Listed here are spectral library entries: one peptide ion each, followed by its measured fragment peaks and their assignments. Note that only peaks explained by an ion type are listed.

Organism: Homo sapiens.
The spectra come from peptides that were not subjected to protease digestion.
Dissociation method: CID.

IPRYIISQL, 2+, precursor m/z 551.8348
198.087	17	int SQ-H2O
216.098	140	int SQ
242.150	85	y2-H2O
243.134	38	y2-NH3
260.160	43	y2
277.154	16	int YI
329.183	39	y3-H2O
330.165	126	y3-NH3
347.192	200	y3
367.245	40	b3
442.266	24	y4-H2O
443.250	21	y4-NH3
460.277	94	y4
477.281	80	b8-H2O++
477.776	123	b8-NH3++
486.287	481	b8++
495.292	118	y8++
502.314	23	a4
530.309	44	b4
615.399	21	a5
643.393	326	b5
730.427	23	int PRYIIS
736.422	41	y6
756.477	999	b6
825.499	31	b7-H2O
843.509	218	b7
892.525	35	y7
971.567	137	b8
989.581	59	y8
Conf.: firm, 99%

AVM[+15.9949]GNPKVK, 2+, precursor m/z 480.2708
143.118	42	a2
171.113	105	b2
246.181	80	y2
318.148	76	b3
319.105	38	int M[+15.9949]GN
363.218	179	y7-CH4SO++
386.705	37	y7-NH3++
395.218	919	y7++
444.754	154	y8++
448.272	999	parent-CH4SO++
453.318	40	y4-H2O
489.211	41	b5
642.393	538	y6
725.432	139	y7-CH4SO
789.430	454	y7
813.431	243	b8
Conf.: firm, 99%

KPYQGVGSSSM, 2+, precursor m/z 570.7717
237.090	230	y2
389.220	208	b3
468.177	415	y5
487.238	192	b10-H2O++
517.280	171	b4
545.274	182	int PYQGV
624.267	240	y7
673.367	999	b6
730.385	221	b7
817.420	482	b8
904.448	664	b9
915.389	566	y9
973.478	196	b10-H2O
991.488	826	b10
Conf.: firm, 99%

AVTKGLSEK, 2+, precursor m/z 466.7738
143.118	123	a2
147.112	47	y1
171.113	119	b2
212.140	66	int TK-H2O
230.150	153	int TK
272.160	88	b3
331.198	50	y6++
363.188	90	y3
372.716	126	y7-H2O++
381.721	906	y7++
400.256	30	b4
431.256	115	y8++
440.249	31	b5-NH3
515.283	79	y5-H2O
533.293	834	y5
552.351	38	b6-H2O
570.362	73	b6
643.378	48	y6-H2O
661.389	219	y6
744.430	124	y7-H2O
762.437	999	y7
768.427	73	b8-H2O
786.435	130	b8
Conf.: firm, 99%

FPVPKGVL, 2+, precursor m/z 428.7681
217.134	187	a2
245.128	274	b2
306.708	93	y6++
344.197	261	b3
355.234	914	y7++
363.222	54	b7++
513.340	999	y5
612.408	619	y6
709.461	156	y7
725.435	197	b7
Conf.: firm, 99%

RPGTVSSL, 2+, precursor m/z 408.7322
132.102	189	y1
175.071	108	int SS
201.124	92	y2-H2O
219.134	488	y2
254.161	311	b2
288.155	110	y3-H2O
306.166	234	y3
334.179	347	b7-H2O++
343.185	284	b7++
387.226	44	y4-H2O
394.219	45	b4-H2O
511.299	756	b5
563.305	88	y6
580.319	30	b6-H2O
598.331	760	b6
667.353	174	b7-H2O
685.363	999	b7
Conf.: good, 95%